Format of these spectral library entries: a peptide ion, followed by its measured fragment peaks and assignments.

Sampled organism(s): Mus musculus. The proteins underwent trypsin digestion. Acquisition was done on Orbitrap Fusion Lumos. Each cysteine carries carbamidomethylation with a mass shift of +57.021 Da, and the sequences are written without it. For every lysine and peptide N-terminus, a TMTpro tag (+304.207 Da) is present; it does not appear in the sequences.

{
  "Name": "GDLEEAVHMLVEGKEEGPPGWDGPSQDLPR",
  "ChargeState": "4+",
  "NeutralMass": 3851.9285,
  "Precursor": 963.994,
  "mzs": [102.056, 110.072, 120.082, 175.120, 230.172, 241.112, 269.108, 272.173, 305.216, 360.201, 364.182, 377.569, 382.188, 385.258, 424.723, 451.321, 460.242, 477.263, 553.243, 564.303, 578.304, 578.410, 590.349, 610.294, 643.827, 662.820, 700.369, 711.346, 719.396, 749.910, 811.421, 812.434, 814.436, 848.435, 849.456, 869.451, 871.449, 919.472, 934.499, 984.489, 985.474, 990.555, 1000.497, 1018.542, 1018.788, 1113.583, 1114.062, 1155.598, 1170.562, 1178.075, 1178.593, 1227.613, 1228.599, 1233.625, 1284.190, 1284.670, 1324.637, 1350.197, 1357.694, 1418.238, 1421.710, 1422.700, 1478.716, 1486.728],
  "intensities": [108, 1000, 51, 69, 117, 34, 131, 127, 73, 66, 54, 35, 45, 265, 99, 37, 111, 150, 54, 51, 596, 52, 114, 39, 256, 36, 152, 89, 279, 38, 35, 49, 38, 369, 68, 721, 46, 572, 41, 131, 40, 51, 40, 663, 48, 52, 54, 39, 39, 46, 71, 131, 45, 57, 52, 92, 150, 70, 59, 44, 52, 53, 105, 41],
  "assignment": ["imm(E)", "imm(H)", "", "y1", "", "int HM-CO", "int HM", "y2", "intact tag", "", "", "", "", "y3", "", "", "", "b2", "int PPGWD", "", "b8²⁺", "", "b3", "", "b9²⁺", "y12²⁺", "b10²⁺", "y13²⁺", "b4", "b11²⁺", "b17³⁺", "y7", "", "b5", "", "y8", "", "b6", "", "y9", "", "", "", "b7", "", "", "", "b8", "y10", "y19²⁺", "", "y20²⁺", "", "", "", "", "y12", "", "", "", "", "", "y14", ""]
}
ID confidence: 0.99

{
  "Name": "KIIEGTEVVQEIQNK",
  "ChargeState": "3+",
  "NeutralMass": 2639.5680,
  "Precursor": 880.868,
  "mzs": [105.141, 110.072, 153.137, 173.570, 228.133, 230.170, 258.112, 305.216, 369.265, 388.291, 425.808, 429.507, 451.324, 482.348, 546.868, 565.366, 575.379, 611.908, 614.302, 616.898, 625.905, 676.420, 676.932, 681.416, 689.921, 690.426, 693.421, 725.963, 737.521, 739.960, 789.495, 798.001, 806.512, 853.523, 935.560, 963.688, 1224.721, 1379.851, 2305.377],
  "intensities": [44, 85, 61, 48, 60, 277, 65, 135, 68, 91, 92, 50, 286, 81, 208, 284, 90, 99, 53, 84, 192, 369, 69, 143, 150, 1000, 242, 101, 67, 717, 402, 93, 208, 92, 93, 108, 97, 80, 64],
  "assignment": ["", "", "", "", "int VQ", "", "", "intact tag", "b1²⁺", "", "b2²⁺", "", "y1", "b3²⁺", "b4²⁺", "y2", "b5²⁺", "", "", "b6-H2O²⁺", "b6²⁺", "", "", "b7-H2O²⁺", "", "b7²⁺", "y3", "", "b1", "b8²⁺", "b9²⁺", "", "y4", "b10²⁺", "y5", "b3", "", "b7", ""]
}
ID confidence: 0.99

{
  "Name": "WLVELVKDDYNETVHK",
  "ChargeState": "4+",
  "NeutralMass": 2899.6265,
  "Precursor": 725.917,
  "mzs": [101.071, 102.056, 110.072, 120.082, 136.076, 175.121, 195.061, 226.120, 230.172, 278.114, 294.693, 299.064, 300.063, 305.215, 323.221, 380.645, 388.289, 416.742, 432.255, 433.263, 434.262, 448.238, 451.323, 491.296, 588.381, 604.382, 663.374, 687.455, 703.451, 738.978, 762.416, 788.507, 796.485, 818.450, 824.420, 832.488, 854.003, 854.511, 915.845, 945.585, 946.572, 992.554, 1038.514, 1039.532, 1044.631, 1057.074, 1546.852, 1560.406, 2322.471],
  "intensities": [125, 215, 785, 225, 390, 131, 107, 156, 392, 116, 801, 127, 122, 479, 109, 107, 376, 153, 95, 109, 120, 160, 970, 415, 1000, 573, 159, 181, 413, 219, 101, 118, 171, 121, 173, 575, 177, 259, 140, 234, 187, 185, 270, 129, 198, 153, 131, 126, 112],
  "assignment": ["", "imm(E)", "imm(H)", "", "imm(Y)", "", "", "", "", "int YN", "y2²⁺", "", "", "intact tag", "", "", "", "", "", "", "", "", "y1", "b1", "y2", "b2", "", "y3", "b3", "b7²⁺", "", "y4", "b8²⁺", "", "", "b4", "b9²⁺", "b9²⁺+i", "", "b5", "", "b11²⁺", "", "", "b6", "b12²⁺", "", "", ""]
}
ID confidence: 0.99

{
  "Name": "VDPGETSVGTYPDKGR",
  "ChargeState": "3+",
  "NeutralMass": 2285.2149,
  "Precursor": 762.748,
  "mzs": [107.360, 112.088, 113.837, 136.077, 175.118, 230.171, 256.706, 305.216, 332.726, 376.293, 404.285, 508.327, 509.331, 519.313, 645.428, 664.446, 673.380, 693.621, 876.523, 884.460, 884.979, 1039.575, 1066.056, 1067.061, 1197.662, 1612.816, 1613.837],
  "intensities": [98, 129, 85, 190, 133, 402, 103, 180, 153, 108, 315, 122, 185, 1000, 130, 302, 118, 117, 175, 162, 204, 118, 161, 323, 254, 238, 263],
  "assignment": ["", "imm(R-NH3)", "", "imm(Y)", "y1", "", "", "intact tag", "y3²⁺", "a1", "b1", "", "", "b2", "", "y3", "b4", "", "y5", "y14²⁺", "", "y6", "", "", "y8", "", "y12"]
}
ID confidence: 0.99